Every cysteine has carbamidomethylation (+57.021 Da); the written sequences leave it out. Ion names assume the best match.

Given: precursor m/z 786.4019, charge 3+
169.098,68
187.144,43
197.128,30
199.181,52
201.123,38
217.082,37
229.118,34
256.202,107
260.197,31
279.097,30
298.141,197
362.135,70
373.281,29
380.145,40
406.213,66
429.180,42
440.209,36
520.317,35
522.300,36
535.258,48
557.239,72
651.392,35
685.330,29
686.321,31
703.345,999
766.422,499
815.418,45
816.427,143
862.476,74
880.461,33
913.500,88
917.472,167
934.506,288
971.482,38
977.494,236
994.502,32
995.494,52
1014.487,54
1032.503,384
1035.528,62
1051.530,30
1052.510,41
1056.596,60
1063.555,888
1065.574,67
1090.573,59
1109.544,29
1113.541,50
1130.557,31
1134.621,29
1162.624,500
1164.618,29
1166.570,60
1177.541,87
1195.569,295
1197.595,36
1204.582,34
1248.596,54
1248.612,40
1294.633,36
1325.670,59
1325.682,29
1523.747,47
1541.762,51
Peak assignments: 406.21 y3 +MQK | 535.26 y4 +E | 703.35 y6 +PA | 816.43 y7 +L | 917.47 y8 +T | 1032.50 y9 +D | 1195.57 y10 +Y | 1294.63 y11 +V | 651.39 b7 | 766.42 b8 +D | 934.51 b10 +PA | 1063.56 b11 +E | 1162.62 b12 +V | 1325.68 b13 +Y | 1541.76 b15 +DT | 685.33 y6-H2O | 686.32 y6-NH3 | 1014.49 y9-H2O | 1523.75 b15-H2O | 1134.62 a12 | 169.10 int(PA) | 201.12 int(LD-CO) | 217.08 int(DT) | 229.12 int(LD) | 279.10 int(YD) | 298.14 int(PAE) | 362.14 int(YDT-H2O) | 380.15 int(YDT) | 429.18 int(PAEM) | 557.24 int(PAEMQ)
Candidate peptides: {"RLGPGGLDPAEVYDTLPAEMQK": "very strong"}
Mods: none
Precursor mass error: +4.5 ppm
Matched intensity: 74%
Bonds covered: 11 of 21

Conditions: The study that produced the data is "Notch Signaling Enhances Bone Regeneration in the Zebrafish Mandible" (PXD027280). In terms of species, the sample is from Danio rerio. Experimental condition: material: regenerating mandible tissue. Protein cleavage by trypsin. Instrument = Q Exactive HF. Charge deconvolution was applied to those fragments whose charge was readable.